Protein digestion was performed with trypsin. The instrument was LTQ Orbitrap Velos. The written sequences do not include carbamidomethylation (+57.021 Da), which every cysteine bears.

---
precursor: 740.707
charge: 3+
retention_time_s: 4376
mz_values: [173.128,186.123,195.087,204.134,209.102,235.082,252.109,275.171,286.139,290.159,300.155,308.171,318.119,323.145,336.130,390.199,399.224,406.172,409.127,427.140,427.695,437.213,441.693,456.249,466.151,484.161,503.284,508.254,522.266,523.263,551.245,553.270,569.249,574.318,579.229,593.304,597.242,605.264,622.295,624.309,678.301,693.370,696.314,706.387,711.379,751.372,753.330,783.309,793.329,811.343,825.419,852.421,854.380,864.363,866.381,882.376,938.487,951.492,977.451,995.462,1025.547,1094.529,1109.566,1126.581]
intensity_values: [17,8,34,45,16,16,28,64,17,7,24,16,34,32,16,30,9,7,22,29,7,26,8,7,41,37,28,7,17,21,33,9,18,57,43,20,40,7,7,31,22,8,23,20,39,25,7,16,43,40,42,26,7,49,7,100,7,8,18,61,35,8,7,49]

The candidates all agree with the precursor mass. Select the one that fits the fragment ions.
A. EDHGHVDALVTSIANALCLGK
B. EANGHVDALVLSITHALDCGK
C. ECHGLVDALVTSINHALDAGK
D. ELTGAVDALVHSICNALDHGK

Choose C, ECHGLVDALVTSINHALDAGK. Looking at matched b and y ions, we get 2 for A, 1 for B, 19 for C and 2 for D.

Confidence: near certain, 99%
Fragment ions: 186.12 [y2-H2O+] | 195.09 [internal HG] | 204.13 [y2+] | 209.10 [internal HA] | 252.11 [internal NH] | 275.17 [y3+] | 286.14 [internal VDA] | 300.16 [internal DAL] | 308.17 [internal HGL] | 323.15 [internal NHA] | 390.20 [y4+] | 399.22 [internal LVDA] | 406.17 [b7++] | 409.13 [b3-H2O+] | 427.14 [b3+] | 437.21 [internal HALD] | 441.69 [b8++] | 466.15 [b4-H2O+] | 484.16 [b4+] | 503.28 [y5+] | 569.25 [a5+] | 574.32 [y6+] | 579.23 [b5-H2O+] | 597.24 [b5+] | 678.30 [b6-H2O+] | 693.37 [y7-H2O+] | 696.31 [b6+] | 711.38 [y7+] | 793.33 [b7-H2O+] | 811.34 [b7+] | 825.42 [y8+] | 854.38 [a8+] | 864.36 [b8-H2O+] | 882.38 [b8+] | 977.45 [b9-H2O+] | 995.46 [b9+] | 1025.55 [y10+] | 1094.53 [b10+] | 1109.57 [y11-NH3+] | 1126.58 [y11+]